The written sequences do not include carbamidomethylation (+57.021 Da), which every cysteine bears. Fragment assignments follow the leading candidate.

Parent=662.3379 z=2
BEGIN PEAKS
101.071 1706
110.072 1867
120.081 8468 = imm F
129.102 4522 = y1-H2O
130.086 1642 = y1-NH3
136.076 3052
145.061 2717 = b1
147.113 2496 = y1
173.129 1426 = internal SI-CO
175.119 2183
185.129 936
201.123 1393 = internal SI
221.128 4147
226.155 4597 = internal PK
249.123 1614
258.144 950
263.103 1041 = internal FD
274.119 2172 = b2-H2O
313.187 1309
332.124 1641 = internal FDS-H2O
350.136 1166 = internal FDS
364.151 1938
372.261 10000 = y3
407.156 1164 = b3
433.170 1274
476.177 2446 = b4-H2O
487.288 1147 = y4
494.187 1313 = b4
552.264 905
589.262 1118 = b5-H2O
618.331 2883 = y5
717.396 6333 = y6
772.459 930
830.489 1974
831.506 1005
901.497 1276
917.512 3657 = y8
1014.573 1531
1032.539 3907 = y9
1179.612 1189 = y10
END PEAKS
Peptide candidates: {"(carb)-TFDSIVMDPKK": "very strong"}
Elemental formula: C58H94N14O19S; Calculated mass: 1322.6540 Da; Mass error: +5.4 ppm; Matched intensity: 71%; Source protein: Protein disulfide-isomerase A4 (PDIA4, P13667); Protein's organism: Homo sapiens

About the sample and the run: The sample material stems from Homo sapiens. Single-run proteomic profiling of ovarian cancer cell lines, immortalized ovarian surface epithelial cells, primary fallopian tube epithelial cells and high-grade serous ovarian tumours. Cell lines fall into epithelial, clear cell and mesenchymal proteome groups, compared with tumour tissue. Recorded for this sample: material: cell line; strain: SNU119. Protein cleavage by trypsin. Fragmentation type: HCD.